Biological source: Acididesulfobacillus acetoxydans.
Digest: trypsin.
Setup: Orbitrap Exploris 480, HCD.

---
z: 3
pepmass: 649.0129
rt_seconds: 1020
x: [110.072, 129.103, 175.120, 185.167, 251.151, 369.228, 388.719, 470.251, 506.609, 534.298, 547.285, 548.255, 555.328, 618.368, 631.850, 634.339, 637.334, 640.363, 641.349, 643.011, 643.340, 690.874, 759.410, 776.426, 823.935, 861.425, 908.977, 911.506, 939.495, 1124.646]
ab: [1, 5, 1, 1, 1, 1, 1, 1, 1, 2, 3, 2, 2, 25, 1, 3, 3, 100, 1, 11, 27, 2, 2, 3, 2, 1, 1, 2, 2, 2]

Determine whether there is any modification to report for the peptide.
Modifications to report: none.

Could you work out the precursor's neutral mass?
(m/z − 1.00728) × 3 = 1944.017 Da.

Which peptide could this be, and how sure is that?
QGLEHLAEKYKTGESVR
Posterior probability: 99%
Runners-up: n/a

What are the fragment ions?
H immonium at 110.072 | y1 at 175.120 | y7++ at 388.719 | y8++ at 470.251 | y9++ at 534.298 | y5 at 547.285 | b5-NH3 at 548.255 | y11++ at 634.339 | precursor-H2O+++ at 643.011 | precursor-NH3+++ at 643.340 | y12++ at 690.874 | y13++ at 759.410 | y7 at 776.426 | y14++ at 823.935 | y16++ at 908.977 | y8 at 939.495